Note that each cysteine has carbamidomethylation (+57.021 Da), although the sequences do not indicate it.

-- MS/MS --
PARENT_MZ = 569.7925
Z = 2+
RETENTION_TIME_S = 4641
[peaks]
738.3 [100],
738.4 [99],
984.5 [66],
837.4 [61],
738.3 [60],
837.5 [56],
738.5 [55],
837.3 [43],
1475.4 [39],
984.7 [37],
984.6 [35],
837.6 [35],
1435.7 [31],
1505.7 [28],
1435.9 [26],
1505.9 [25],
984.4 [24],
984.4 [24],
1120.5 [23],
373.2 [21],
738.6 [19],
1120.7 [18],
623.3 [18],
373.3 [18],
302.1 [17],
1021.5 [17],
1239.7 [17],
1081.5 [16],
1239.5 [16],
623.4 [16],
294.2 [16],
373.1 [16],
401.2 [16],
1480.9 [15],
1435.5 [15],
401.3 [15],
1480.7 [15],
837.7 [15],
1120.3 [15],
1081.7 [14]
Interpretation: GPFVDESLFK [0.99]
Elemental formula: C54H79N11O16
Theoretical neutral mass: 1137.5706 Da
Error: -0.2 ppm
Explained intensity: 27%
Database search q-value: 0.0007
Source protein: Small ribosomal subunit protein uS19 (rpsS, Q6MSM9)
Protein positions: 8-17
Precursor neutral mass: 1137.570 Da
Ion assignments: {"294.2": "y_2", "302.1": "b_3", "373.2": "a_4", "401.2": "b_4", "623.3": "y_5", "738.3": "y_6", "837.4": "y_7", "984.5": "y_8", "1081.5": "y_9"}

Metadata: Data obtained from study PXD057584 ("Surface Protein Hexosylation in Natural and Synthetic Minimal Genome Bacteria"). Species in the dataset: Mycoplasmoides genitalium G37 and Mycoplasma mycoides subsp. capri str. GM12. Stationary-phase cells grown in SP4 with maltose, PBS-washed, osmotically lysed, membranes pelleted at 36,000 x g; Rapigest, reduction/alkylation, trypsin/Lys-C digest, C18 cleanup; nanoLC C18 on Orbitrap Velos Pro, top-18 CID DDA. Recorded for this sample: strain: JCVI-Syn3A; material: membrane-enriched cell fraction; genotype: synthetic minimal genome; medium: SP4 medium with 3 mg/mL maltose; time: stationary phase; extract: trypsin/Lys-C digest, C18 cleanup. Protease: trypsin. MS used: LTQ Orbitrap Velos Pro. Fragment tolerance: 0.5 m/z.